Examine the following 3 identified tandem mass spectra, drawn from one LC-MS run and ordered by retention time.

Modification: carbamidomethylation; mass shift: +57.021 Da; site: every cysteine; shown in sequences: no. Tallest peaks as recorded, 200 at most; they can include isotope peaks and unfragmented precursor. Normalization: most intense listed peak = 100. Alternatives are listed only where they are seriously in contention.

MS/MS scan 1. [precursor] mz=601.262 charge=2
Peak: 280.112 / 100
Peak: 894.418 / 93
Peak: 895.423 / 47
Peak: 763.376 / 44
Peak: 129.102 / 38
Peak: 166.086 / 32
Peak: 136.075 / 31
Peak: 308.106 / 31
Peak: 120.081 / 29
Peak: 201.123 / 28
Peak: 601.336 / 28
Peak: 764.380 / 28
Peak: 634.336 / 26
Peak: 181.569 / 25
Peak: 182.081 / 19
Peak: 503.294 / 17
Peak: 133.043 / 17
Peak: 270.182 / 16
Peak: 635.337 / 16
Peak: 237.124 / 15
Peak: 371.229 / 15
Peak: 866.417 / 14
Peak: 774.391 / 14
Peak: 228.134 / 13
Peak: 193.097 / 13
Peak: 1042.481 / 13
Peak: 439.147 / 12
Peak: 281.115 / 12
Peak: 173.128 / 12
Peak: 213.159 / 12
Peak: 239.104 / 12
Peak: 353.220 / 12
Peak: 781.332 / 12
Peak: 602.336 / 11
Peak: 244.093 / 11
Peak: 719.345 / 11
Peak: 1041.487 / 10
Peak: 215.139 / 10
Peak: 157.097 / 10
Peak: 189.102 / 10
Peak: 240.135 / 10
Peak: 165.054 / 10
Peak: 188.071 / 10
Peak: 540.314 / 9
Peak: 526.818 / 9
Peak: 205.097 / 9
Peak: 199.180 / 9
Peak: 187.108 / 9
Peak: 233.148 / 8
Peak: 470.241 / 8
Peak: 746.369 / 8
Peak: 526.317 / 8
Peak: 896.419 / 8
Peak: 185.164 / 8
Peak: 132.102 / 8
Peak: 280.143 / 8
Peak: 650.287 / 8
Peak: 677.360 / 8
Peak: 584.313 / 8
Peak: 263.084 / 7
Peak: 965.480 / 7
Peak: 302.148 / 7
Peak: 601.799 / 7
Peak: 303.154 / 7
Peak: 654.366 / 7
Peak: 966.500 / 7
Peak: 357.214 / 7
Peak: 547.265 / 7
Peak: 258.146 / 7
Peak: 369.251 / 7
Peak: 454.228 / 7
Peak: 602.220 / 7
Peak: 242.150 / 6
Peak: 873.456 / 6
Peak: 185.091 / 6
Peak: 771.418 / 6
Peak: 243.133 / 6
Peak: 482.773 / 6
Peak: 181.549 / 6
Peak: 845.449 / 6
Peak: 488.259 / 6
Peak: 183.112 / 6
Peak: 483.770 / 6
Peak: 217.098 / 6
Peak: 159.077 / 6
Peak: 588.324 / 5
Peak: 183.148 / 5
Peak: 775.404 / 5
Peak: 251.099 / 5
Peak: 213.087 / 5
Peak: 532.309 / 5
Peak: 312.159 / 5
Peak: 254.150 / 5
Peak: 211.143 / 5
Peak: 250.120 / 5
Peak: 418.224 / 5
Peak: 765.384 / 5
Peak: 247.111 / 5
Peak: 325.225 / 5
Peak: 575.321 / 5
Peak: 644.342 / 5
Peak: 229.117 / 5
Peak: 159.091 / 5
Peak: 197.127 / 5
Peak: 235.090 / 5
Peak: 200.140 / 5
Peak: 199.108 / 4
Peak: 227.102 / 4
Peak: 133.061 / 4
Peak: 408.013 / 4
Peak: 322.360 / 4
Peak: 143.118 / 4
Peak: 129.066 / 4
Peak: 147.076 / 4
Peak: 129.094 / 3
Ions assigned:
* 120.081 = Imm-F
* 132.102 = y1
* 133.043 = a1
* 280.112 = a2
* 281.115 = a2 iso1
* 308.106 = b2
* 439.147 = b3
* 503.294 = y4
* 634.336 = y5
* 635.337 = y5 iso1
* 763.376 = y6
* 764.380 = y6 iso1
* 765.384 = y6 iso2
* 894.418 = y7
* 895.423 = y7 iso1
* 896.419 = y7 iso2
* 1041.487 = y8
* 1042.481 = y8 iso1
Match: CFMEMNTRL
Assignment confidence: 0.98
Also possible: -

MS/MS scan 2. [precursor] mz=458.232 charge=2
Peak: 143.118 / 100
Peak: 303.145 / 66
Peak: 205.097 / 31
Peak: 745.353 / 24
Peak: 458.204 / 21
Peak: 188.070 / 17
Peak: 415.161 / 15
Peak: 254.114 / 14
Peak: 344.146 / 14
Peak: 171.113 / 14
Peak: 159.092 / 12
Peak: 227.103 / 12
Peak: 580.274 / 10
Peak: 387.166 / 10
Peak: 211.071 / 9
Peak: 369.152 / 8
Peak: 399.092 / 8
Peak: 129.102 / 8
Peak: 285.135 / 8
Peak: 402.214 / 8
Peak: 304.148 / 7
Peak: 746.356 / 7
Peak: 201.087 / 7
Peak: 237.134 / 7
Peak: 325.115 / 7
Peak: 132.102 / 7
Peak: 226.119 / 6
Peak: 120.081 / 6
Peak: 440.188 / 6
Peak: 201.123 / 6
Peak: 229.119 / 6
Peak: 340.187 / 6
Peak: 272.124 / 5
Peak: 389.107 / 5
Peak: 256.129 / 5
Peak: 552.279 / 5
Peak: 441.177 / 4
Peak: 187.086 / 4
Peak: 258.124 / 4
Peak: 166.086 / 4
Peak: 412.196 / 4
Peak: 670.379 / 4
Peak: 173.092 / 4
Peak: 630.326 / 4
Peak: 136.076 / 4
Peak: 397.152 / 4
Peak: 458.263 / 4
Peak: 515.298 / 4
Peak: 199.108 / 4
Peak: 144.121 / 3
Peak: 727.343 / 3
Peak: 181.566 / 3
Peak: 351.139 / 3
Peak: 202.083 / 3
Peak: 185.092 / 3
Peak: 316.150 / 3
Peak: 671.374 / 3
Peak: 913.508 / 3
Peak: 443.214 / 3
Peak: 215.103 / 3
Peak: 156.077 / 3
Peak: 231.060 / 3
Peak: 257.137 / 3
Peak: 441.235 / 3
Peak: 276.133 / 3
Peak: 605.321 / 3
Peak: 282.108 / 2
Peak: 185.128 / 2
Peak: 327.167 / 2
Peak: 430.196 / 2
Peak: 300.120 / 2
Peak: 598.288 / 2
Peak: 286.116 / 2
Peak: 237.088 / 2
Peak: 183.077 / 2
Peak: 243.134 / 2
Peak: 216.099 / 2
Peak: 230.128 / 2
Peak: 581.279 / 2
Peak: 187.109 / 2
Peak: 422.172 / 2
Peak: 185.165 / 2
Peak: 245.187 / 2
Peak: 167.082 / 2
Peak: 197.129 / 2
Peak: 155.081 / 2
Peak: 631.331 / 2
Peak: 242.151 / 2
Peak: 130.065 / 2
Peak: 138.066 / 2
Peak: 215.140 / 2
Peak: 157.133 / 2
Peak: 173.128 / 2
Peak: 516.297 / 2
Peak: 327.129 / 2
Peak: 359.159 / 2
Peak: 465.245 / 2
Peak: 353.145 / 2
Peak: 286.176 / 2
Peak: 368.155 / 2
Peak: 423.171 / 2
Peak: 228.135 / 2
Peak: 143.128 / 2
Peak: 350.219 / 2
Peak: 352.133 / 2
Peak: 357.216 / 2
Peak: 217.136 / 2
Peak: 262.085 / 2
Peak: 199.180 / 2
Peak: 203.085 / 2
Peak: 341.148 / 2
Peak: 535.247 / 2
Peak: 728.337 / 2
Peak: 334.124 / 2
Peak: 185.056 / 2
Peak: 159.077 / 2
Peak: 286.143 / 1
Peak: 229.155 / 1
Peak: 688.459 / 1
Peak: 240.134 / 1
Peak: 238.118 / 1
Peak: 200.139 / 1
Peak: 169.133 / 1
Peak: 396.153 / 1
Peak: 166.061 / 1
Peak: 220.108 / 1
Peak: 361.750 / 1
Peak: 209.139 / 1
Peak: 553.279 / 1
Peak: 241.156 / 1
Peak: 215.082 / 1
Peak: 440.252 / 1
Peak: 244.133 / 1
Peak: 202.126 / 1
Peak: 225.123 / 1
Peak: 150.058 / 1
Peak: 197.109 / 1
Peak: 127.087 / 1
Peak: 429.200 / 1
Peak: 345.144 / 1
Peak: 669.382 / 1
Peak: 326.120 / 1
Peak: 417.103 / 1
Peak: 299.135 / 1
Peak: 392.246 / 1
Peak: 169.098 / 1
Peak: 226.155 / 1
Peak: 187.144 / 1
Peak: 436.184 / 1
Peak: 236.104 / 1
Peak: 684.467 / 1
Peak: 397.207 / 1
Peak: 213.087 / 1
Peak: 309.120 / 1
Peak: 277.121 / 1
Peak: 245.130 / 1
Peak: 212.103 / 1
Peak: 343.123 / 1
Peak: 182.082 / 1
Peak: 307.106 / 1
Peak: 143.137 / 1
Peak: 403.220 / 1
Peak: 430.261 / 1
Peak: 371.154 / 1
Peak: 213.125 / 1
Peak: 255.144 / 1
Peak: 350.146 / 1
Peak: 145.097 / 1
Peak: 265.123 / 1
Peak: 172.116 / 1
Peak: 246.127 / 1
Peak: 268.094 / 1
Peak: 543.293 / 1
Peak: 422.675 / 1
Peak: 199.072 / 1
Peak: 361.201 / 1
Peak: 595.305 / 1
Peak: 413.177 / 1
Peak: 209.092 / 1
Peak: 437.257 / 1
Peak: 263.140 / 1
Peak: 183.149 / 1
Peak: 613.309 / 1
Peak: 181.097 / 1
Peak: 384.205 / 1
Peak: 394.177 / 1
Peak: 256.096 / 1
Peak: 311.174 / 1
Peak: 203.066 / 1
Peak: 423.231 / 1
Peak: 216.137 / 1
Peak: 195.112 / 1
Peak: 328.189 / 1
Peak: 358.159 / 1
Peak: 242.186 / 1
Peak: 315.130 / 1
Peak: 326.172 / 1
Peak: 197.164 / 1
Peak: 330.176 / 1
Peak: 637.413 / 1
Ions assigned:
* 120.081 = Imm-F
* 143.118 = a2
* 144.121 = a2 iso1
* 166.086 = y1
* 171.113 = b2
* 172.116 = b2 iso1
* 285.135 = y2-H2O
* 286.143 = b3
* 303.145 = y2
* 304.148 = y2 iso1
* 328.189 = internal-DLV
* 344.146 = internal-IDD
* 350.219 = internal-LVH
* 384.205 = y3-H2O
* 402.214 = y3
* 403.220 = y3 iso1
* 443.214 = internal-DDLV
* 465.245 = internal-DLVH
* 515.298 = y4
* 516.297 = y4 iso1
* 595.305 = b6-H2O
* 630.326 = y5
* 631.331 = y5 iso1
* 727.343 = y6-H2O
* 745.353 = y6
* 746.356 = y6 iso1
Match: GIDDLVHF
Assignment confidence: 0.99
Also possible: -

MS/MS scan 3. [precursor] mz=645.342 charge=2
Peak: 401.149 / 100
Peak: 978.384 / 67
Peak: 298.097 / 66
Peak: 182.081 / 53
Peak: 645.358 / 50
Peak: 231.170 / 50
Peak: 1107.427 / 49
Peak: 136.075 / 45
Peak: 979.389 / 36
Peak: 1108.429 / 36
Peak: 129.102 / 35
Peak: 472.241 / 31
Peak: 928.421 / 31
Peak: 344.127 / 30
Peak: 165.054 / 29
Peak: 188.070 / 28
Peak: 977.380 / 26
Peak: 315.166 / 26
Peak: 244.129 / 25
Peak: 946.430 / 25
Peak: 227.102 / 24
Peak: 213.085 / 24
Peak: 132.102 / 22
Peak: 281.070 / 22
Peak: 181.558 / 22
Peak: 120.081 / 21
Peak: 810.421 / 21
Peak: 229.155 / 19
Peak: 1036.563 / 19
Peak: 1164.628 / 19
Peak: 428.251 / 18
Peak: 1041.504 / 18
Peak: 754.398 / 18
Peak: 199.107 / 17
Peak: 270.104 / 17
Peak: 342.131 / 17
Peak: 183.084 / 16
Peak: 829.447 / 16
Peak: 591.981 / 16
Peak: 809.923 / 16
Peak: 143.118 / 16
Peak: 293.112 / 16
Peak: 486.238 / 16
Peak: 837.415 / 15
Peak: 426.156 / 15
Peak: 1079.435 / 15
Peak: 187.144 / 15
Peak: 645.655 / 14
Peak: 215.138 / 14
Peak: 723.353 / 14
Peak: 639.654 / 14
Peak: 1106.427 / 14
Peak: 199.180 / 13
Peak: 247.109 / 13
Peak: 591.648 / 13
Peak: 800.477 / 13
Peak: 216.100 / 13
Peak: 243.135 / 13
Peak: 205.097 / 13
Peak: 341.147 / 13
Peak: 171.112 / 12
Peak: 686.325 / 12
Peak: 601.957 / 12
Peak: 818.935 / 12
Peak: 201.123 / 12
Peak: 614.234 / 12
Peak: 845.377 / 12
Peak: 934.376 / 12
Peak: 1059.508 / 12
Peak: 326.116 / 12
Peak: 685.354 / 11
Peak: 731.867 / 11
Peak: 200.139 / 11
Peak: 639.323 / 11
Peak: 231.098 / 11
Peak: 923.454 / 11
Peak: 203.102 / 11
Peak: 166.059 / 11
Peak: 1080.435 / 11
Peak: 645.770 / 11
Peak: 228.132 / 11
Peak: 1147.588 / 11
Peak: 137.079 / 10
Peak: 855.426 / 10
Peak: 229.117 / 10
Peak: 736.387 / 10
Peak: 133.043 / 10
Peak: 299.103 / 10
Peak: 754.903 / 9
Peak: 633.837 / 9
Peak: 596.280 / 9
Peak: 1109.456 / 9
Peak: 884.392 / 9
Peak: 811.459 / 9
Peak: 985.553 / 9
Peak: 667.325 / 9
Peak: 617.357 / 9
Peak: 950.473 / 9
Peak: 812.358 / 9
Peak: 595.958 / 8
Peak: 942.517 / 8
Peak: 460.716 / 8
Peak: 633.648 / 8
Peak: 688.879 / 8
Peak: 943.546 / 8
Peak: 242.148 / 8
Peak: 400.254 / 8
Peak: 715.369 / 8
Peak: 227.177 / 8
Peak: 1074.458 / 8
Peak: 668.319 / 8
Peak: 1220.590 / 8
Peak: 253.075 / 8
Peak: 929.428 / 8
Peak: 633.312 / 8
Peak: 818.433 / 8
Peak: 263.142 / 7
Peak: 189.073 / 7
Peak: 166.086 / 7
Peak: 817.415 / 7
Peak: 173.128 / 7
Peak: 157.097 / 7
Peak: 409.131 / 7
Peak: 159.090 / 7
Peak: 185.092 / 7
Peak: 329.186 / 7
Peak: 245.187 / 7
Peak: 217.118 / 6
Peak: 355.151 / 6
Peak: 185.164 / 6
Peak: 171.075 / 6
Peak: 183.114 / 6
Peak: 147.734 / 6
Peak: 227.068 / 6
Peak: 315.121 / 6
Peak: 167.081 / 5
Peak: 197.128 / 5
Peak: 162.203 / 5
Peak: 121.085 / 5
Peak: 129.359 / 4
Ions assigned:
* 132.102 = y1
* 133.043 = Imm-C(cam)
* 231.170 = y2
* 244.129 = b3
* 315.166 = b4
* 400.254 = a5
* 428.251 = b5
* 685.354 = b8
* 845.377 = b9
* 928.421 = b10-H2O
* 929.428 = b10-H2O iso1
* 946.430 = b10
* 1041.504 = b11-H2O
* 1059.508 = b11
Match: SGVALGEACTIVL
Assignment confidence: 0.90
Also possible: -

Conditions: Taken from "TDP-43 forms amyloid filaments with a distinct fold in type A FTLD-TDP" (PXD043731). The sample was sourced from Homo sapiens. Sarkosyl-insoluble, pronase-treated TDP-43 filaments dissolved in HFIP, reduced, alkylated, chymotrypsin-digested, STAGE-tip fractionated; nanoLC C18 (HSS T3) on Orbitrap Eclipse, DDA HCD MS2. Enzyme used for proteolysis: chymotrypsin. Fragment spectra were generated by HCD and measured on Orbitrap Eclipse.